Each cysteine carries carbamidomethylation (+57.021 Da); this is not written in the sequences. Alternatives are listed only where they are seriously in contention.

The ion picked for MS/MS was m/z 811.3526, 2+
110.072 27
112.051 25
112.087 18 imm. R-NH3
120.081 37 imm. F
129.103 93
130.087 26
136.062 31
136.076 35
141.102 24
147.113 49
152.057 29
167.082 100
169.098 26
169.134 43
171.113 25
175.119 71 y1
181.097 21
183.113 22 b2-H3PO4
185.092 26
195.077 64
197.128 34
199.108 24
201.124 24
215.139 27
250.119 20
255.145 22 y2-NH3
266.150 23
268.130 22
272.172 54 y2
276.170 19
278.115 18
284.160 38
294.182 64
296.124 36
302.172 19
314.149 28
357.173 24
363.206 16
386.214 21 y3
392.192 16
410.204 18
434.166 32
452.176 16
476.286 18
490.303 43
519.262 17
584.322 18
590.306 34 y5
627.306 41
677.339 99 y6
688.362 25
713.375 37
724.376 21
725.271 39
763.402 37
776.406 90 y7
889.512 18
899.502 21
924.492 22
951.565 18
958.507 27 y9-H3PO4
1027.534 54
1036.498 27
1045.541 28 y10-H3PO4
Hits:
1. IS[+79.9663]PTSS[+79.9663]IVSGFNPR, 60%
2. ISPT[+79.9663]SS[+79.9663]IVSGFNPR, 15%
3. IS[+79.9663]PTS[+79.9663]SIVSGFNPR, 10%
The site of the modification is ambiguous.
Measured neutral mass: 1620.691 Da

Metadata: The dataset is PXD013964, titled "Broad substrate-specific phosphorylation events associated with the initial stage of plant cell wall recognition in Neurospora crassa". In terms of species, the sample is from Neurospora crassa. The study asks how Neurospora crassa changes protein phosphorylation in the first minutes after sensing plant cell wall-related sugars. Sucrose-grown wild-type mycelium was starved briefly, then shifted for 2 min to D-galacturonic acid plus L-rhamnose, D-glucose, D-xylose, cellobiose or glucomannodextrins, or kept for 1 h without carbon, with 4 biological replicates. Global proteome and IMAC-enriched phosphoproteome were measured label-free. These spectra were measured on Q Exactive.